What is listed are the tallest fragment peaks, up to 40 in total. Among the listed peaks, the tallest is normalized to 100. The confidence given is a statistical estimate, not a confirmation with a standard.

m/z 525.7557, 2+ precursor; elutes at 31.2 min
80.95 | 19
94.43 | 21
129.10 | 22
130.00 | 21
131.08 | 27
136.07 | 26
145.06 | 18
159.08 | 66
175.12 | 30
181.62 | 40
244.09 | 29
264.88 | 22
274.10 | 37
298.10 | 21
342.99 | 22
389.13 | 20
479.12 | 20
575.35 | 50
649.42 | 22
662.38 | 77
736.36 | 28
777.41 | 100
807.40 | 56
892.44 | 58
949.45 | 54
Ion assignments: 175.12 (y1); 575.35 (y5); 662.38 (y6); 777.41 (y7); 892.44 (y8); 949.45 (y9); 159.08 (b2); 274.10 (b3); 389.13 (b4); 131.08 (a2)
Match: TGDDSSSLLR
Certainty: 99%
PTMs: none | Formula: C41H71N13O19 | Monoisotopic mass: 1049.4989 Da | Mass error: -2.0 ppm | Backbone bonds with an ion: 6 of 9 | Observed mass: 1049.497 Da

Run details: The sample under study is from Arabidopsis thaliana. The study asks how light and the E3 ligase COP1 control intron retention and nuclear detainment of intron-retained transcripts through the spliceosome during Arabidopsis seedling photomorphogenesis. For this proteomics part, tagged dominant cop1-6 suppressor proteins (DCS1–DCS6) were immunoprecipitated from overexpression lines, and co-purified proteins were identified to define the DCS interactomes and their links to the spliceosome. Cleaved with trypsin. Fragmentation was carried out by HCD, with Orbitrap Fusion as the instrument.